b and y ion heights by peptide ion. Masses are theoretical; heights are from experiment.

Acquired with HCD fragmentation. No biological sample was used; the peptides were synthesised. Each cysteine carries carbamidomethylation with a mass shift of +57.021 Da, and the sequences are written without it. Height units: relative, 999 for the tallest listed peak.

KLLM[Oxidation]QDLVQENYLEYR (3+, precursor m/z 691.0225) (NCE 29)
175.119	120	y1
242.186	40	b2
315.686	20	b5++
338.182	420	y2
355.270	70	b3
372.190	10	y5++
373.199	200	b6++
429.211	10	y6++
429.741	80	b7++
467.225	420	y3
479.276	60	b8++
502.306	70	b4
543.305	40	b9++
557.762	40	y8++
580.309	699	y4
607.826	80	b10++
630.364	50	b5
664.848	20	b11++
743.372	400	y5
745.391	589	b6
746.379	280	b12++
857.415	589	y6
858.475	999	b7
957.544	579	b8
986.458	639	y7
1085.602	110	b9
1114.516	539	y8
1213.585	50	y9
1328.688	30	b11

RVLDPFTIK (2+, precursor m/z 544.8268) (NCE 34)
147.113	210	y1
260.197	120	y2
291.174	20	b5++
361.245	90	y3
369.261	30	b3
415.232	50	b7++
484.288	999	b4
508.313	20	y4
581.341	140	b5
605.366	340	y5
728.409	200	b6
829.457	250	b7
942.541	80	b8

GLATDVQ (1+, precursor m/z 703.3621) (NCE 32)
147.076	999	y1
171.113	594	b2
242.150	756	b3
246.145	729	y2
343.198	270	b4
361.172	135	y3
458.225	486	b5
462.219	135	y4
557.293	351	b6

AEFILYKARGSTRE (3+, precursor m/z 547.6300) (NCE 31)
148.060	30	y1
201.087	260	b2
348.155	170	b3
388.704	30	y7++
433.245	30	b7++
452.752	60	y8++
461.239	40	b4
534.283	340	y9++
549.263	10	y5
574.324	10	b5
590.825	869	y10++
647.367	549	y11++
720.902	999	y12++
785.423	80	y13++

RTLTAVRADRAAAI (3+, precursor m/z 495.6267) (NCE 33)
132.102	692	y1
203.139	442	y2
371.240	96	b3
399.751	384	b7++
422.243	58	y8++
471.778	77	y9++
472.288	173	b4
492.783	672	b9++
501.314	403	y5
507.296	96	y10++
543.325	634	b5
557.820	250	y11++
614.362	461	y12++
616.341	135	y6
642.393	173	b6
664.886	999	y13++
677.389	77	b13++
687.378	519	y7

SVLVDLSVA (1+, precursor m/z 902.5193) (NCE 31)
187.108	125	b2
300.192	395	b3
399.260	999	b4
514.287	302	b5
627.371	156	b6

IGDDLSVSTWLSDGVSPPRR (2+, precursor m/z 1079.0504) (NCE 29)
175.119	160	y1
401.167	60	b4
525.326	90	y4
612.358	100	y5
768.448	999	y7
822.429	60	y15++
878.971	649	y16++
936.484	519	y17++
970.506	40	y9
993.998	70	y18++
1022.508	80	y19++
1389.653	210	b13
1982.982	40	b19

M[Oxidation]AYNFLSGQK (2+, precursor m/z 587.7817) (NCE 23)
147.113	89	y1
219.080	569	b2
275.171	25	y2
332.193	139	y3
382.143	303	b3
419.225	405	y4
478.745	25	y8++
496.186	101	b4
532.309	266	y5
643.254	126	b5
679.377	291	y6
756.339	89	b6
793.420	683	y7
843.371	13	b7
956.484	999	y8
1027.521	215	y9
1028.451	89	b9

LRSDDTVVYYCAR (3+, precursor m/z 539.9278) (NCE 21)
175.119	40	y1
285.129	50	y4++
344.667	50	b6++
366.660	230	y5++
394.201	160	b7++
406.187	160	y3
416.195	260	y6++
443.735	220	b8++
465.729	20	y7++
516.253	20	y8++
525.267	60	b9++
569.250	689	y4
587.278	30	b5
688.326	390	b6
732.313	949	y5
787.394	999	b7
831.382	500	y6
886.463	370	b8
930.450	30	y7
1049.526	70	b9

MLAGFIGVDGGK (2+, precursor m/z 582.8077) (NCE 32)
147.113	60	y1
204.134	20	y2
245.132	450	b2
261.156	190	y3
316.169	70	b3
373.190	20	b4
376.183	190	y4
475.251	60	y5
520.259	20	b5
532.273	490	y6
645.357	320	y7
792.425	100	y8
849.446	460	y9
920.484	999	y10
1033.568	150	y11